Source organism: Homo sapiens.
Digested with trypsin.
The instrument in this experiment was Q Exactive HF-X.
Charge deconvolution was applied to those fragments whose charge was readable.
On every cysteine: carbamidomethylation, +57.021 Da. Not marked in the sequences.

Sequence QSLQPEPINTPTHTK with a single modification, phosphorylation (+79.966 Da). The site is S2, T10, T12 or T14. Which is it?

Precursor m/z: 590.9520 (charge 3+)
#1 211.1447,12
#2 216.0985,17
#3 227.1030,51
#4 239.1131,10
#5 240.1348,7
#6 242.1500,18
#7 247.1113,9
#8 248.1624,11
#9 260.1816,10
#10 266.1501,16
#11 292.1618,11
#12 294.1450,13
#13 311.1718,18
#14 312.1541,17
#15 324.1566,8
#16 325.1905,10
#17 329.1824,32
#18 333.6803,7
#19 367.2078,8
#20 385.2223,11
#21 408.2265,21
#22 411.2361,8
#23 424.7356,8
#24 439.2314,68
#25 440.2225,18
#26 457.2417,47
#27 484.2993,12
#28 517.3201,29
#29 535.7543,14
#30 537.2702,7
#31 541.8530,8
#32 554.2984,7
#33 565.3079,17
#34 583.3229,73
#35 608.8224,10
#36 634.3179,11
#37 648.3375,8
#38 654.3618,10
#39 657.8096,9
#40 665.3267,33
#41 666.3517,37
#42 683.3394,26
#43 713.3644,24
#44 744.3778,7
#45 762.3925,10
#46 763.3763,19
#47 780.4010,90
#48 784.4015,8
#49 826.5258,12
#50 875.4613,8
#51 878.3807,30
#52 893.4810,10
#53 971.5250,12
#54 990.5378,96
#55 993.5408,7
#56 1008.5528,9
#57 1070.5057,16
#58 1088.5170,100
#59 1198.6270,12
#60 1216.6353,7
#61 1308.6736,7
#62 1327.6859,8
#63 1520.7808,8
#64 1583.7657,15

It sits on T10: QSLQPEPINT(ph)PTHTK. What is seen for y5++ at 292.1618 and y5 at 583.3229 fits T10 and does not fit T12. The assignment to T10 agrees with y2 at 248.1624, y3 at 385.2223 and y5 at 583.3229, while the assignment to T14 does not. Localization to T10 is in line with b3 at 329.1824, b4 at 457.2417 and y9 at 1088.5170; localization to S2 is not.

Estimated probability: 99%
Labelled peaks: 248.16 -> y2; 385.22 -> y3; 583.32 -> y5; 292.16 -> y5++; 878.38 -> y7; 1088.52 -> y9; 657.81 -> y11++; 216.10 -> b2; 329.18 -> b3; 457.24 -> b4; 554.30 -> b5; 683.34 -> b6; 780.40 -> b7; 893.48 -> b8; 367.21 -> y3-H2O; 565.31 -> y5-H2O; 666.35 -> y6-H3PO4; 333.68 -> y6-H3PO4++; 990.54 -> y9-H3PO4; 1070.51 -> y9-H2O; 535.75 -> y9-H2O++; 1216.64 -> y11-H3PO4; 608.82 -> y11-H3PO4++; 311.17 -> b3-H2O; 312.15 -> b3-NH3; 439.23 -> b4-H2O; 440.22 -> b4-NH3; 537.27 -> b5-NH3; 665.33 -> b6-H2O; 762.39 -> b7-H2O; 763.38 -> b7-NH3; 875.46 -> b8-H2O; 713.36 -> b13-H3PO4++; 211.14 -> PI internal; 227.10 -> PE internal; 239.11 -> TH internal; 242.15 -> LQ internal; 324.16 -> PEP internal; 325.19 -> PIN internal